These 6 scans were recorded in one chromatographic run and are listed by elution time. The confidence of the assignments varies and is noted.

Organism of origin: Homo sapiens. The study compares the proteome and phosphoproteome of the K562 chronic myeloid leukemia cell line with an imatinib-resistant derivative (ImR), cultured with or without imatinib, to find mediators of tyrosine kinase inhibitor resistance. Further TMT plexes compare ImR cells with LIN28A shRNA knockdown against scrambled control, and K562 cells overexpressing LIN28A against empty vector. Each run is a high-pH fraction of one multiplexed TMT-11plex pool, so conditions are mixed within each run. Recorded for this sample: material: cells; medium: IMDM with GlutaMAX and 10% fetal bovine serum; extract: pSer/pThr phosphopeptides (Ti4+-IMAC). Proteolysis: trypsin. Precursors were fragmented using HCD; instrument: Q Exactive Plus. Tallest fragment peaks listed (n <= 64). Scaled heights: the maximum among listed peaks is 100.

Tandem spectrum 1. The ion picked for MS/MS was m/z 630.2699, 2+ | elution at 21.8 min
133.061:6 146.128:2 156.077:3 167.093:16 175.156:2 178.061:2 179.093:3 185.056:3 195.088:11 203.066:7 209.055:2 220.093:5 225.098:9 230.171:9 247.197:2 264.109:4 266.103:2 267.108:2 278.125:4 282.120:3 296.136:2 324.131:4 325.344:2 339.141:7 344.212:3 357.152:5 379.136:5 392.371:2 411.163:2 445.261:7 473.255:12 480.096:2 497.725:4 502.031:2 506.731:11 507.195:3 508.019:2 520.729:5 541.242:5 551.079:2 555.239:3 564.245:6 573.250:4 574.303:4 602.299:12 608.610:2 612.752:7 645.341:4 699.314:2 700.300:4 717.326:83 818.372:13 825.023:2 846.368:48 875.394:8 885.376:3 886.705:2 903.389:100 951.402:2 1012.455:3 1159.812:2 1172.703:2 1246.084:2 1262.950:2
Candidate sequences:
#1 [TMT6plex]-NEEDEGHSN	very strong, 99%
Modified residues: a TMT 6/10/11-plex tag on the N-terminus
Elemental formula: C46[13C]4H75N14[15N]O23
Bond coverage: 8 of 8
Fragment assignments:
133.061 6 y1+
146.128 2 ?
156.077 3 ?
167.093 16 GH-CO internal
175.156 2 ?
178.061 2 ?
179.093 3 ?
185.056 3 ?
195.088 11 GH internal
203.066 7 y2-NH3+
209.055 2 ?
220.093 5 y2+
225.098 9 HS internal
230.171 9 intact tag
247.197 2 ?
264.109 4 GHS-H2O internal
266.103 2 ?
267.108 2 ?
278.125 4 ?
282.120 3 GHS internal
296.136 2 ?
324.131 4 EGH internal
325.344 2 ?
339.141 7 y3-H2O+
344.212 3 b1+
357.152 5 y3+
379.136 5 ?
392.371 2 ?
411.163 2 EGHS internal
445.261 7 a2+
473.255 12 b2+
480.096 2 ?
497.725 4 ?
502.031 2 ?
506.731 11 ?
507.195 3 ?
508.019 2 ?
520.729 5 b7++
541.242 5 ?
551.079 2 ?
555.239 3 b8-H2O++
564.245 6 b8++
573.250 4 ?
574.303 4 a3+
602.299 12 b3+
608.610 2 ?
612.752 7 ?
645.341 4 ?
699.314 2 b4-H2O+
700.300 4 b4-NH3+
717.326 83 b4+
818.372 13 a5+
825.023 2 ?
846.368 48 b5+
875.394 8 a6+
885.376 3 b6-H2O+
886.705 2 ?
903.389 100 b6+
951.402 2 ?
1012.455 3 ?
1159.812 2 ?
1172.703 2 ?
1246.084 2 ?
1262.950 2 ?

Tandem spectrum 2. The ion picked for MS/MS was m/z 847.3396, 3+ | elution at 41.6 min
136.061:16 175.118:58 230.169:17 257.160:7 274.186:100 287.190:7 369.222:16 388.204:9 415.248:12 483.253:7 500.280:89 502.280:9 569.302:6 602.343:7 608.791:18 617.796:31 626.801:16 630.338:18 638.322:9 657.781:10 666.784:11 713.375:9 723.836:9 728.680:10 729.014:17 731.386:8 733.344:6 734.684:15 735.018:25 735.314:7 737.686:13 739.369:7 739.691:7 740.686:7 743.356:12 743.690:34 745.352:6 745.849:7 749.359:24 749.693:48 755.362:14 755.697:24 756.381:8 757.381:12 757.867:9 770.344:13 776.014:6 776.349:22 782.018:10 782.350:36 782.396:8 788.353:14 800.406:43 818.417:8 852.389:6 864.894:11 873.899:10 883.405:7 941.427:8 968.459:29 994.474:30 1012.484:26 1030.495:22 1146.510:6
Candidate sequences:
#1 [TMT6plex]-GQSQTS[Phospho]PDHRS[Phospho]DTSS[Phospho]PEVR	moderate, 65%
#2 [TMT6plex]-GQSQTSPDHRS[Phospho]DTS[Phospho]S[Phospho]PEVR	very weak, 10%
#3 [TMT6plex]-GQSQTSPDHRSDT[Phospho]S[Phospho]S[Phospho]PEVR	very weak, 10%
Fragment assignments for the first candidate:
136.061 16 ?
175.118 58 y1+
230.169 17 intact tag
257.160 7 y2-NH3+
274.186 100 y2+
287.190 7 b1+
369.222 16 ?
388.204 9 ?
415.248 12 b2+
483.253 7 y4-NH3+
500.280 89 y4+
502.280 9 b3+
569.302 6 y5-H3PO4+
602.343 7 a4+
608.791 18 ?
617.796 31 ?
626.801 16 ?
630.338 18 b4+
638.322 9 ?
657.781 10 ?
666.784 11 y11-H3PO4++
713.375 9 b5-H2O+
723.836 9 ?
728.680 10 ?
729.014 17 ?
731.386 8 b5+
733.344 6 ?
734.684 15 ?
735.018 25 ?
735.314 7 ?
737.686 13 ?
739.369 7 ?
739.691 7 ?
740.686 7 ?
743.356 12 ?
743.690 34 ?
745.352 6 ?
745.849 7 ?
749.359 24 ?
749.693 48 ?
755.362 14 ?
755.697 24 ?
756.381 8 ?
757.381 12 y7-H3PO4+
757.867 9 ?
770.344 13 ?
776.014 6 ?
776.349 22 ?
782.018 10 ?
782.350 36 ?
782.396 8 ?
788.353 14 ?
800.406 43 b6-H3PO4+
818.417 8 ?
852.389 6 ?
864.894 11 ?
873.899 10 ?
883.405 7 ?
941.427 8 ?
968.459 29 ?
994.474 30 ?
1012.484 26 b8-H3PO4+
1030.495 22 ?
1146.510 6 ?

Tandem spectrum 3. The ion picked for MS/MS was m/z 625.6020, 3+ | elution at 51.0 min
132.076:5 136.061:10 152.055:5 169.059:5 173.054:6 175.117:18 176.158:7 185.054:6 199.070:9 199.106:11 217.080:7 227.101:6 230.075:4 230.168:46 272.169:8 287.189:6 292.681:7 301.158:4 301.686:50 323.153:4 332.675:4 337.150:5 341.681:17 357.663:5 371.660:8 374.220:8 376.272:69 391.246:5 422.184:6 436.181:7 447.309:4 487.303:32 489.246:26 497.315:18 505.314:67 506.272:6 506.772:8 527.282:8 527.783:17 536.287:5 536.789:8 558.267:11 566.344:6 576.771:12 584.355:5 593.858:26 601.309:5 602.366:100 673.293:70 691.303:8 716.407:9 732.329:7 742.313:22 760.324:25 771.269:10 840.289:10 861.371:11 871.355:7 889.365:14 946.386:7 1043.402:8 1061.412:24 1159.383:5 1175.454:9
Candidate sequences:
#1 [TMT6plex]-GSDS[Phospho]DSEGDNPEK[TMT6plex]	strong, 90%
Modified residues: a TMT 6/10/11-plex tag on the N-terminus, phosphorylation on S4 and a TMT 6/10/11-plex tag on K13
Elemental formula: C66[13C]8H118N17[15N]2O35P
Bond coverage: 8 of 12
Fragment assignments:
132.076 5 ?
136.061 10 ?
152.055 5 ?
169.059 5 ?
173.054 6 GD internal
175.117 18 ?
176.158 7 ?
185.054 6 ?
199.070 9 SE-H2O internal
199.106 11 PE-CO internal
217.080 7 SE internal
227.101 6 PE internal
230.075 4 DN internal
230.168 46 intact tag
272.169 8 ?
287.189 6 b1+
292.681 7 y3-H2O++
301.158 4 ?
301.686 50 y3++
323.153 4 ?
332.675 4 ?
337.150 5 ?
341.681 17 ?
357.663 5 ?
371.660 8 ?
374.220 8 b2+
376.272 69 y1+
391.246 5 ?
422.184 6 ?
436.181 7 ?
447.309 4 ?
487.303 32 y2-H2O+
489.246 26 b3+
497.315 18 ?
505.314 67 y2+
506.272 6 ?
506.772 8 ?
527.282 8 ?
527.783 17 ?
536.287 5 ?
536.789 8 ?
558.267 11 b4-H3PO4+
566.344 6 ?
576.771 12 ?
584.355 5 y3-H2O+
593.858 26 ?
601.309 5 ?
602.366 100 y3+
673.293 70 b5-H3PO4+
691.303 8 ?
716.407 9 y4+
732.329 7 ?
742.313 22 ?
760.324 25 b6-H3PO4+
771.269 10 b5+
840.289 10 b6-H2O+
861.371 11 ?
871.355 7 ?
889.365 14 b7-H3PO4+
946.386 7 b8-H3PO4+
1043.402 8 ?
1061.412 24 b9-H3PO4+
1159.383 5 b9+
1175.454 9 b10-H3PO4+

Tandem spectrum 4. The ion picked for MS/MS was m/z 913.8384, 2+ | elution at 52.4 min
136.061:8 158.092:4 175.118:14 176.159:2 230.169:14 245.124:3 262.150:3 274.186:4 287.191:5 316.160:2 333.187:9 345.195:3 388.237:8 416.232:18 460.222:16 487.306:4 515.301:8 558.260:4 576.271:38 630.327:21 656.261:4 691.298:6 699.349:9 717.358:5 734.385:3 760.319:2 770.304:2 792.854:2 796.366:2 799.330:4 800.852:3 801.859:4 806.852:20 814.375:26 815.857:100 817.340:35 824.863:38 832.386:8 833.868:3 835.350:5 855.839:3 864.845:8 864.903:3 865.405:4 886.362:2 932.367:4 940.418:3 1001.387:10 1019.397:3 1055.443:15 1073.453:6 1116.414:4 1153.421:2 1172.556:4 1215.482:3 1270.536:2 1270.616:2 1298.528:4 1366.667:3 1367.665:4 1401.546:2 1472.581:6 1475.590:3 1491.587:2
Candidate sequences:
#1 [TMT6plex]-GEVDS[Phospho]N[Deamidated]GS[Phospho]DGGEASR	strong, 90%
Modified residues: a TMT 6/10/11-plex tag on the N-terminus, phosphorylation on S5, deamidation on N6 and phosphorylation on S8
Elemental formula: C61[13C]4H106N19[15N]O37P2
Bond coverage: 9 of 14
Fragment assignments:
136.061 8 ?
158.092 4 y1-NH3+
175.118 14 y1+
176.159 2 ?
230.169 14 intact tag
245.124 3 y2-NH3+
262.150 3 y2+
274.186 4 ?
287.191 5 b1+
316.160 2 y3-NH3+
333.187 9 y3+
345.195 3 ?
388.237 8 a2+
416.232 18 b2+
460.222 16 ?
487.306 4 a3+
515.301 8 b3+
558.260 4 y6-H2O+
576.271 38 y6+
630.327 21 b4+
656.261 4 ?
691.298 6 y7+
699.349 9 b5-H3PO4+
717.358 5 ?
734.385 3 ?
760.319 2 y8-H3PO4+
770.304 2 ?
792.854 2 ?
796.366 2 ?
799.330 4 ?
800.852 3 ?
801.859 4 ?
806.852 20 ?
814.375 26 b6-H3PO4+
815.857 100 ?
817.340 35 y9-H3PO4+
824.863 38 ?
832.386 8 ?
833.868 3 ?
835.350 5 ?
855.839 3 ?
864.845 8 p-H3PO4++
864.903 3 ?
865.405 4 ?
886.362 2 ?
932.367 4 y10-H3PO4+
940.418 3 ?
1001.387 10 ?
1019.397 3 ?
1055.443 15 ?
1073.453 6 ?
1116.414 4 ?
1153.421 2 b9-H3PO4+
1172.556 4 ?
1215.482 3 ?
1270.536 2 ?
1270.616 2 ?
1298.528 4 ?
1366.667 3 ?
1367.665 4 ?
1401.546 2 ?
1472.581 6 ?
1475.590 3 ?
1491.587 2 ?

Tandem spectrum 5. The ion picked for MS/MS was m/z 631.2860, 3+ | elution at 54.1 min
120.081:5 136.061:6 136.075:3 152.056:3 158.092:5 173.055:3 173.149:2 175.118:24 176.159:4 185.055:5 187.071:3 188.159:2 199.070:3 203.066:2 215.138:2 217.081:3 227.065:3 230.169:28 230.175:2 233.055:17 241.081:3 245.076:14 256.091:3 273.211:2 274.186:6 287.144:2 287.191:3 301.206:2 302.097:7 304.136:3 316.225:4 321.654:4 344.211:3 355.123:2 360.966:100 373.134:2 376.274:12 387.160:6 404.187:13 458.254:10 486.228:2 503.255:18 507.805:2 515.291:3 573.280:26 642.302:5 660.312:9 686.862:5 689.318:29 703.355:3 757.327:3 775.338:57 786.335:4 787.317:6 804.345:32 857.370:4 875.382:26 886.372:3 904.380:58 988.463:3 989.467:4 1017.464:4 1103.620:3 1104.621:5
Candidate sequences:
#1 [TMT6plex]-GGNDSDELAN[Deamidated]GEVGGDR	very strong, 99%
Modified residues: a TMT 6/10/11-plex tag on the N-terminus and deamidation on N10
Elemental formula: C71[13C]4H119N22[15N]O34
Bond coverage: 13 of 16
Fragment assignments:
120.081 5 ?
136.061 6 ?
136.075 3 ?
152.056 3 ?
158.092 5 y1-NH3+
173.055 3 N[Deamidated]G internal
173.149 2 ?
175.118 24 y1+
176.159 4 ?
185.055 5 DS-H2O internal
187.071 3 AN[Deamidated] internal
188.159 2 ?
199.070 3 ?
203.066 2 DS internal
215.138 2 ?
217.081 3 DE-CO internal
227.065 3 DE-H2O internal
230.169 28 intact tag
230.175 2 ?
233.055 17 ?
241.081 3 ?
245.076 14 DE internal
256.091 3 ?
273.211 2 ?
274.186 6 ?
287.144 2 ?
287.191 3 b1+
301.206 2 ?
302.097 7 N[Deamidated]GE internal
304.136 3 ?
316.225 4 ?
321.654 4 ?
344.211 3 b2+
355.123 2 ?
360.966 100 ?
373.134 2 AN[Deamidated]GE internal
376.274 12 ?
387.160 6 y4-NH3+
404.187 13 y4+
458.254 10 b3+
486.228 2 y5-NH3+
503.255 18 y5+
507.805 2 ?
515.291 3 ?
573.280 26 b4+
642.302 5 b5-H2O+
660.312 9 b5+
686.862 5 ?
689.318 29 y7+
703.355 3 ?
757.327 3 b6-H2O+
775.338 57 b6+
786.335 4 y8-H2O+
787.317 6 y8-NH3+
804.345 32 y8+
857.370 4 y9-H2O+
875.382 26 y9+
886.372 3 b7-H2O+
904.380 58 b7+
988.463 3 y10+
989.467 4 a8+
1017.464 4 b8+
1103.620 3 ?
1104.621 5 ?

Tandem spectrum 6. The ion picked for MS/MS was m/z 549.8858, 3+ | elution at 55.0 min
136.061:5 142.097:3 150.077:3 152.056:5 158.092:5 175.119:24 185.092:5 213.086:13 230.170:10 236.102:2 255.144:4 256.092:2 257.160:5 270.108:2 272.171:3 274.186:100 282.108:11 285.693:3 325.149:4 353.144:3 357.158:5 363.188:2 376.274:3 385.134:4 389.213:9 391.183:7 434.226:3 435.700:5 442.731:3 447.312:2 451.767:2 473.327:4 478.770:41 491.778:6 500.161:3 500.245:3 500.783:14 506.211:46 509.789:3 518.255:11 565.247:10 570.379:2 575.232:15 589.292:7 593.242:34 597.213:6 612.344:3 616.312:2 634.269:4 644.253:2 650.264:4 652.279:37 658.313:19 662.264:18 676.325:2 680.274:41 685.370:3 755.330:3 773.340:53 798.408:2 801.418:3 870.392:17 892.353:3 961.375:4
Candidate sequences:
#1 [TMT6plex]-C[Carbamidomethyl]DSSPDS[Phospho]AEDVR selected as M+1	moderate, 65%
Fragment assignments:
136.061 5 ?
142.097 3 ?
150.077 3 ?
152.056 5 ?
158.092 5 y1-NH3+
175.119 24 y1+
185.092 5 ?
213.086 13 ?
230.170 10 intact tag
236.102 2 ?
255.144 4 ?
256.092 2 ?
257.160 5 y2-NH3+
270.108 2 ?
272.171 3 ?
274.186 100 y2+
282.108 11 ?
285.693 3 ?
325.149 4 ?
353.144 3 ?
357.158 5 ?
363.188 2 ?
376.274 3 ?
385.134 4 ?
389.213 9 y3+
391.183 7 ?
434.226 3 ?
435.700 5 y8-H3PO4++
442.731 3 ?
447.312 2 ?
451.767 2 ?
473.327 4 ?
478.770 41 ?
491.778 6 ?
500.161 3 ?
500.245 3 y4-H2O+
500.783 14 ?
506.211 46 ?
509.789 3 ?
518.255 11 y4+
565.247 10 ?
570.379 2 ?
575.232 15 ?
589.292 7 y5+
593.242 34 ?
597.213 6 ?
612.344 3 ?
616.312 2 ?
634.269 4 ?
644.253 2 ?
650.264 4 ?
652.279 37 ?
658.313 19 y6-H3PO4+
662.264 18 ?
676.325 2 ?
680.274 41 ?
685.370 3 ?
755.330 3 ?
773.340 53 y7-H3PO4+
798.408 2 ?
801.418 3 ?
870.392 17 y8-H3PO4+
892.353 3 ?
961.375 4 ?